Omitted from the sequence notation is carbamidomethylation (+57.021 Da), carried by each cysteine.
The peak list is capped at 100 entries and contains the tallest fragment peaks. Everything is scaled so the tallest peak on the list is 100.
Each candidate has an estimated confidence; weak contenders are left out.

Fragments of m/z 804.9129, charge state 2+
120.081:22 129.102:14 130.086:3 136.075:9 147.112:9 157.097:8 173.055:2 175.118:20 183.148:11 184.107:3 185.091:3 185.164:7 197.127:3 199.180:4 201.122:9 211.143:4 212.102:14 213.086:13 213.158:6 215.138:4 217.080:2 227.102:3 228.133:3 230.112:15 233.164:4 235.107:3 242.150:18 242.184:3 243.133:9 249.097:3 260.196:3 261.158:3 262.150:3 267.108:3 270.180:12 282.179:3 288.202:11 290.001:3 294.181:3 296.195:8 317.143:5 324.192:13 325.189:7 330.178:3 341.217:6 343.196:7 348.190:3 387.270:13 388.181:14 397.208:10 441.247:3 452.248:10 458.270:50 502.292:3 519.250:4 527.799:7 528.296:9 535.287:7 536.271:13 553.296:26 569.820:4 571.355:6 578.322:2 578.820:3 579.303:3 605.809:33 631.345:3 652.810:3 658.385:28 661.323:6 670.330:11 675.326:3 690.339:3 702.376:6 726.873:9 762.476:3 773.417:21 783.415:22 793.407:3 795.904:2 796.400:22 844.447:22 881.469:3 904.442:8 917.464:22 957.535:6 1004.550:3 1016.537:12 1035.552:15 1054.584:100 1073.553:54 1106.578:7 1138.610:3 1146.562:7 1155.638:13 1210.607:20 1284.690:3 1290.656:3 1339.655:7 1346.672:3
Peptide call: (carb)-LIEHGVNTAEDLVR (0.90)
Molecular formula: C68H113N21O24
Calculated monoisotopic mass: 1607.8267 Da
Precursor mass error: -9.6 ppm
Matched intensity: 28%
Bonds covered: 11 of 13
Measured neutral mass: 1607.811 Da
Order not fixed by the main ion series: N7-T8, L12-V13
Labelled peaks: {"y10+": 1073.553, "y11++": 605.809, "y8+": 917.464, "prec-NH3++": 796.400, "y1+": 175.118, "y11+": 1210.607, "a1+": 129.102, "y3+": 387.270, "b2+": 270.180, "y9+": 1016.537, "y12++": 670.330, "y13++": 726.873, "b1+": 157.097, "y12+": 1339.655, "y12-H2O++": 661.323, "y6+": 702.376, "y5+": 631.345, "y4+": 502.292, "a2+": 242.184}

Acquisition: The sample was obtained from Homo sapiens. Recorded for this sample: run type: fraction series; strain: HEK293; material: cells; dose: 1 mg peptide; fraction: 01. Cleavage enzyme: trypsin. The peptide ions were fragmented by HCD.